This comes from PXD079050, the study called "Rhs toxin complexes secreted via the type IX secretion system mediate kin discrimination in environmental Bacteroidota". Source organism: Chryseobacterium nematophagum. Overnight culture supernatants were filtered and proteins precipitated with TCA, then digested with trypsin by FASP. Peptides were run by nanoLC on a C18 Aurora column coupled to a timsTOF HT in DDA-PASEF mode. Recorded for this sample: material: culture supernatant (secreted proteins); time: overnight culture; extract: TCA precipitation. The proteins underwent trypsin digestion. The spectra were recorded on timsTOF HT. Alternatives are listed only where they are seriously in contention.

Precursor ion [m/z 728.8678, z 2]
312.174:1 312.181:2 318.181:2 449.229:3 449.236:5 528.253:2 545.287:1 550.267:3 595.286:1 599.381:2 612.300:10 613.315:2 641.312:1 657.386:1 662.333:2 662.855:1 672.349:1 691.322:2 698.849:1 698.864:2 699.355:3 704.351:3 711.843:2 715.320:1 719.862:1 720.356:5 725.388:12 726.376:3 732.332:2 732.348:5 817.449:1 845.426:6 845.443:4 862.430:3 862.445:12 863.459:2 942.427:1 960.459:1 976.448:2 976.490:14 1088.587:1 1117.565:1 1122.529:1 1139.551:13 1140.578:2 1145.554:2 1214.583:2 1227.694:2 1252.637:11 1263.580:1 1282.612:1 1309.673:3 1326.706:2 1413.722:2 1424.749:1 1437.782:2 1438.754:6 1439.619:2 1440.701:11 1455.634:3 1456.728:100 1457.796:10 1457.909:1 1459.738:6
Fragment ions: 312.181: y2 +HR, 449.236: y3 +H, 612.300: y4 +Y, 725.388: y5 +L, 862.445: y6 +H, 976.490: y7 +N, 1139.551: y8 +Y, 1252.637: y9 +L, 318.181: b3 +GFL, 595.286: b5 +YN, 732.348: b6 +H, 845.426: b7 +L, 1145.554: b9 +YH, 1282.612: b10 +H, 1122.529: y8-NH3, 715.320: b6-NH3, 704.351: a6, 1117.565: a9, 719.862: precursor-H2O^2, 720.356: precursor-NH3^2, 1456.728: precursor, 528.253: int LYNH
Putative peptide: GFLYNHLYHHR 99%
Calculated monoisotopic mass: 1455.7160 Da | Mass error: +3.5 ppm | Share of listed intensity explained: 67% | Backbone bonds with an ion: 9 of 10 | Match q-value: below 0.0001 | Order taken from the database: G1-F2